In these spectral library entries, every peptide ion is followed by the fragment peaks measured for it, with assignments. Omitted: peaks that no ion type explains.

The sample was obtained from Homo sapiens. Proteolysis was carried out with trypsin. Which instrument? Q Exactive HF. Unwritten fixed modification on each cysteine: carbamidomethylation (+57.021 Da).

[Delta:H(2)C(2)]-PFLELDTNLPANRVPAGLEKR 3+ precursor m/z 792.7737
mz:120.081 ab:471 imm(F), mz:175.119 ab:773 y1, mz:243.149 ab:596 a2, mz:271.145 ab:481 b2,
mz:303.215 ab:1000 y2, mz:356.234 ab:94 a3, mz:384.230 ab:423 b3, mz:513.272 ab:385 b4,
mz:626.358 ab:121 b5, mz:654.382 ab:146 y12(2+), mz:741.382 ab:222 b6, mz:770.455 ab:154 y7,
mz:786.767 ab:139 p-H2O(3+), mz:787.107 ab:426 p-NH3(3+), mz:818.472 ab:844 y15(2+), mz:875.974 ab:462 y16(2+),
mz:932.524 ab:399 y17(2+), mz:956.467 ab:134 b8, mz:997.047 ab:775 y18(2+), mz:1037.560 ab:112 b19(2+),
mz:1053.578 ab:541 y19(2+), mz:1127.121 ab:141 y20(2+)
Reliability: 90%